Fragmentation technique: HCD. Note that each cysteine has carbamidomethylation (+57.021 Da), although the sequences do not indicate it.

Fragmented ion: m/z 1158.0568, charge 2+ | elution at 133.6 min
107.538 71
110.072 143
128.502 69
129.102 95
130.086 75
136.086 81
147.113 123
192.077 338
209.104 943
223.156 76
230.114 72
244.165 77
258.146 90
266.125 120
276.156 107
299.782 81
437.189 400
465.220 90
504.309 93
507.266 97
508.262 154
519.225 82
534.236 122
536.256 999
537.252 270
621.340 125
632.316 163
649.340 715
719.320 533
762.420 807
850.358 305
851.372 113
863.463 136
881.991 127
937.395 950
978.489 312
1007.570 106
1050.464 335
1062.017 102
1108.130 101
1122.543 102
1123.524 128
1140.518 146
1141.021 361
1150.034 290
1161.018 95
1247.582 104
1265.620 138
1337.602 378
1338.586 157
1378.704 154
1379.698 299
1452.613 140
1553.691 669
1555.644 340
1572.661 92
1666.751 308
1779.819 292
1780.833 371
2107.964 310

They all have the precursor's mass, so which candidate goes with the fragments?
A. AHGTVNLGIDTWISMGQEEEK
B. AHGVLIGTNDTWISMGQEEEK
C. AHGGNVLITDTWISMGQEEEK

Choose C, AHGGNVLITDTWISMGQEEEK. b and y ion matches: 16 for A, 16 for B and 23 for C.

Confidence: 99%
Identified fragments:
immonium H 110.072
y1-H2O 129.102
y1-NH3 130.086
y1 147.113
b2 209.104
y2-H2O 258.146
b3 266.125
y2 276.156
b5 437.189
a6 508.262
b6-NH3 519.225
y4 534.236
b6 536.256
a7 621.340
b7-NH3 632.316
b7 649.340
y6 719.320
b8 762.420
y7 850.358
b9 863.463
y8 937.395
b10 978.489
y9 1050.464
y20++ 1122.543
b12 1265.620
y11 1337.602
b13 1378.704
y12 1452.613
y13 1553.691
y14 1666.751
y15 1779.819
y15 isotope 1780.833